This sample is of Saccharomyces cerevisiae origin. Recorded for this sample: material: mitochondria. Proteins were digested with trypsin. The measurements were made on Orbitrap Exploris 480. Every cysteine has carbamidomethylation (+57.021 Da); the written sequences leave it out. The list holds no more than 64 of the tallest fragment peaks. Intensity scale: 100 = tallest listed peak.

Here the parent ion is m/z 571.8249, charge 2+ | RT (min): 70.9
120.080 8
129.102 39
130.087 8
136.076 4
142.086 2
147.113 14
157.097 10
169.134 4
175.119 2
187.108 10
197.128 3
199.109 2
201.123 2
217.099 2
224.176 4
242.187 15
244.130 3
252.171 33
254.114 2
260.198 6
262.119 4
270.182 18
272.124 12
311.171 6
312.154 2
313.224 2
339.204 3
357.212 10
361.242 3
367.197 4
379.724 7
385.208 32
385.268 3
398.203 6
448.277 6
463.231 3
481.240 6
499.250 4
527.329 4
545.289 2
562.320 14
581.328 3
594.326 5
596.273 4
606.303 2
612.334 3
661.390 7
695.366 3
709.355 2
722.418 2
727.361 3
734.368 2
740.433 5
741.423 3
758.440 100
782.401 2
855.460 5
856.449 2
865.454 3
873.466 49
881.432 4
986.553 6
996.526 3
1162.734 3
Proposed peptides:
1) [Formyl]-KIDPVNSTLK: highly likely
Mods: formylation on the N-terminus
Molecular formula: C50H87N13O17
Bond coverage: 9 of 9
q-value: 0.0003
Protein match: D-lactate dehydrogenase [cytochrome] 1, mitochondrial (DLD1, P32891)
Location: 82-91
Order not shown by the fragments: none
Matched peaks: a1 (129.102), y1-NH3 (130.087), y1 (147.113), b1 (157.097), int PV-CO (169.134), int PV (197.128), a2 (242.187), b2-H2O (252.171), y2 (260.198), b2 (270.182), int PVN (311.171), int DPV (312.154), a3 (357.212), y3 (361.242), b3-H2O (367.197), y7 2+ (379.724), b3 (385.208), int PVNS (398.203), y4 (448.277), int PVNST (499.250), y5-NH3 (545.289), y5 (562.320), b5 (581.328), int PVNSTL (612.334), y6 (661.390), b6 (695.366), y7-H2O (740.433), y7-NH3 (741.423), y7 (758.440), b7 (782.401), y8-H2O (855.460), y8-NH3 (856.449), y8 (873.466), y9 (986.553), b9 (996.526)